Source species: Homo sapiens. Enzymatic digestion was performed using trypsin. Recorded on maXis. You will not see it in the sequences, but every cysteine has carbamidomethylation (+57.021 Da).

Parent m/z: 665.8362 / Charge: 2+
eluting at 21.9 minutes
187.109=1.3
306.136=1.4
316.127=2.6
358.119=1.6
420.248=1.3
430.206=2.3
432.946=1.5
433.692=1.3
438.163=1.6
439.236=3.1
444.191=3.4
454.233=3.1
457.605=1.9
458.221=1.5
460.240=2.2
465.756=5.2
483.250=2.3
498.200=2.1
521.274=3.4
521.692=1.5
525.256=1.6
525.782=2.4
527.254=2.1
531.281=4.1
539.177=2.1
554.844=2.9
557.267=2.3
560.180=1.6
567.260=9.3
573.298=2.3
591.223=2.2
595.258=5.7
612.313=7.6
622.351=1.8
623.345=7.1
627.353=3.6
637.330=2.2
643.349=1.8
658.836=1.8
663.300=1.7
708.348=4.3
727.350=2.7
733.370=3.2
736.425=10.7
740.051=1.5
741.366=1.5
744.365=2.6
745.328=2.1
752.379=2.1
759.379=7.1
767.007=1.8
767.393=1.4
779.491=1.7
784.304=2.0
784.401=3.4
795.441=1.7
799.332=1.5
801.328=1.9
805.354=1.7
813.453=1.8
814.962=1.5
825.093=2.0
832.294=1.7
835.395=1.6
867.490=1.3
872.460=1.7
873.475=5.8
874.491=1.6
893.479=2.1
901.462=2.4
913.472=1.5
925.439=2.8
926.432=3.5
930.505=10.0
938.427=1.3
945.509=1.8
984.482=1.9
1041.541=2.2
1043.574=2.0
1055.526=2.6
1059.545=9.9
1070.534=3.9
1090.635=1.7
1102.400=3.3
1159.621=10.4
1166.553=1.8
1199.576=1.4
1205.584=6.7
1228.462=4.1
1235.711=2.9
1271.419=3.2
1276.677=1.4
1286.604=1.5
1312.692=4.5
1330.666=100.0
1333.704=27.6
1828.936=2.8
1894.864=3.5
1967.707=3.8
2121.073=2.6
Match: GDVEGHLSFLEK
Probability: 0.99
Mods: none | Theoretical neutral mass: 1329.6565 Da | Error: +1.0 ppm | Measured neutral mass: 1329.658 Da | Peptide ends: one end was not made by the enzyme | Stretches of unproven order: D2-V3, S8-L10, E11-K12
Peak labels:
* 1330.666 = p
* 736.425 = y(6)
* 930.505 = y(8)
* 1059.545 = y(9)
* 623.345 = y(5)
* 873.475 = y(7)
* 595.258 = b(6)
* 465.756 = y(8)(2+)
* 521.274 = y(9)-H2O(2+)
* 1055.526 = b(10)
* 637.330 = y(11)(2+)
* 1041.541 = y(9)-H2O
* 1166.553 = b(11)-H2O
* 913.472 = y(8)-NH3